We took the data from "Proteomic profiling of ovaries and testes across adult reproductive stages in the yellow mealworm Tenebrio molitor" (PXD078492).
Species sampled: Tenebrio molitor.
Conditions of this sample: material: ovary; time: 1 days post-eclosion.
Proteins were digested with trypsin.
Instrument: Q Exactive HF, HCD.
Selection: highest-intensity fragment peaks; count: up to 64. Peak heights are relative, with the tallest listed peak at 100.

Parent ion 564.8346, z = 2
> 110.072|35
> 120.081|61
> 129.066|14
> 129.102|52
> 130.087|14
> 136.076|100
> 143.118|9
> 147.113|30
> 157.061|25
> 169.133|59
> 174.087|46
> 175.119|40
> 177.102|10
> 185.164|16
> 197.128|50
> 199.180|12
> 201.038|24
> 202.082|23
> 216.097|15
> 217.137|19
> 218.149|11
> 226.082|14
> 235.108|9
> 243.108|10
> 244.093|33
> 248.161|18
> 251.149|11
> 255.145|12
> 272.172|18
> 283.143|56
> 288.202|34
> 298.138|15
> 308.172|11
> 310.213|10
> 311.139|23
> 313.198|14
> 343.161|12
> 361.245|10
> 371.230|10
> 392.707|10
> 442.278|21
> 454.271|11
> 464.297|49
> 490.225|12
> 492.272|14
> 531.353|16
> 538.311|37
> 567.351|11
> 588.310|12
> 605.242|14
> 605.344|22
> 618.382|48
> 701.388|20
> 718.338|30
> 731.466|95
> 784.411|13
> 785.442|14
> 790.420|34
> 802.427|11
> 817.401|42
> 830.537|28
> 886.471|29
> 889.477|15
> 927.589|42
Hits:
- NSPVISGILTK, 99%
Elemental formula: C50H89N13O16 | Precursor error: -0.3 ppm | Matched intensity: 31% | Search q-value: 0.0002 | Stretches of unproven order: N1-S2, G7-I8
Labelled peaks:
> 110.072|35 <unassigned>
> 120.081|61 <unassigned>
> 129.066|14 <unassigned>
> 129.102|52 <y1-H2O>
> 130.087|14 <y1-NH3>
> 136.076|100 <unassigned>
> 143.118|9 <unassigned>
> 147.113|30 <y1>
> 157.061|25 <unassigned>
> 169.133|59 <unassigned>
> 174.087|46 <a2>
> 175.119|40 <unassigned>
> 177.102|10 <unassigned>
> 185.164|16 <unassigned>
> 197.128|50 <unassigned>
> 199.180|12 <unassigned>
> 201.038|24 <unassigned>
> 202.082|23 <b2>
> 216.097|15 <unassigned>
> 217.137|19 <unassigned>
> 218.149|11 <unassigned>
> 226.082|14 <unassigned>
> 235.108|9 <unassigned>
> 243.108|10 <unassigned>
> 244.093|33 <unassigned>
> 248.161|18 <y2>
> 251.149|11 <unassigned>
> 255.145|12 <unassigned>
> 272.172|18 <unassigned>
> 283.143|56 <unassigned>
> 288.202|34 <unassigned>
> 298.138|15 <unassigned>
> 308.172|11 <unassigned>
> 310.213|10 <int(PVI)>
> 311.139|23 <unassigned>
> 313.198|14 <unassigned>
> 343.161|12 <unassigned>
> 361.245|10 <y3>
> 371.230|10 <int(ISGI)>
> 392.707|10 <unassigned>
> 442.278|21 <unassigned>
> 454.271|11 <unassigned>
> 464.297|49 <y9++>
> 490.225|12 <unassigned>
> 492.272|14 <unassigned>
> 531.353|16 <y5>
> 538.311|37 <unassigned>
> 567.351|11 <int(PVISGI)>
> 588.310|12 <unassigned>
> 605.242|14 <unassigned>
> 605.344|22 <unassigned>
> 618.382|48 <y6>
> 701.388|20 <unassigned>
> 718.338|30 <unassigned>
> 731.466|95 <y7>
> 784.411|13 <unassigned>
> 785.442|14 <unassigned>
> 790.420|34 <unassigned>
> 802.427|11 <unassigned>
> 817.401|42 <unassigned>
> 830.537|28 <y8>
> 886.471|29 <unassigned>
> 889.477|15 <unassigned>
> 927.589|42 <y9>